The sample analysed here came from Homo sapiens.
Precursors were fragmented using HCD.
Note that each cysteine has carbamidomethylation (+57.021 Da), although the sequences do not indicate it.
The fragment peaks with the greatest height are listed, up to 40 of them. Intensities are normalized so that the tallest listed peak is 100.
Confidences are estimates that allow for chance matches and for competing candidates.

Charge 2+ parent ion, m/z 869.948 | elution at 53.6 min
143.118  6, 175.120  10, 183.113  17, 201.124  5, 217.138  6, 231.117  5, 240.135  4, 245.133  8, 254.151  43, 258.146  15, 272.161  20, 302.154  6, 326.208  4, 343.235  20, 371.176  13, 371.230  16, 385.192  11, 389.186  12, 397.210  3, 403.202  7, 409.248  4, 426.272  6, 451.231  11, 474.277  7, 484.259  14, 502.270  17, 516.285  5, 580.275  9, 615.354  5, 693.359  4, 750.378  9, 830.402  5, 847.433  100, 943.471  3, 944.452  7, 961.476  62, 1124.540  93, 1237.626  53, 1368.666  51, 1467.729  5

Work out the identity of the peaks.
847.43 (y7), 1124.54 (y9), 961.48 (y8), 1237.63 (y10), 1368.67 (y11), 254.15 (b3-H2O), 343.24 (a4), 272.16 (b3), 183.11 (b2-H2O), 502.27 (b5), 371.23 (b4), 258.15 (SAV internal), 484.26 (b5-H2O), 389.19 (SAVM internal), 451.23 (y3), 175.12 (y1), 580.28 (y4), 750.38 (y6), 245.13 (ML internal), 474.28 (a5), 944.45 (y8-NH3), 217.14 (ML-CO internal), 302.15 (AVM internal), 231.12 (VM internal), 830.40 (y7-NH3), 1467.73 (y12), 615.35 (b6), 201.12 (b2), 240.14 (SAV-H2O internal), 693.36 (y5), 397.21 (PGLE internal), 943.47 (y8-H2O)

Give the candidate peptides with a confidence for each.
LSAVMLYNPGLEFER
Match confidence: 99%

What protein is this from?
Kinesin-like protein KIF16B (KIF16B, Q96L93), residues 586 to 600.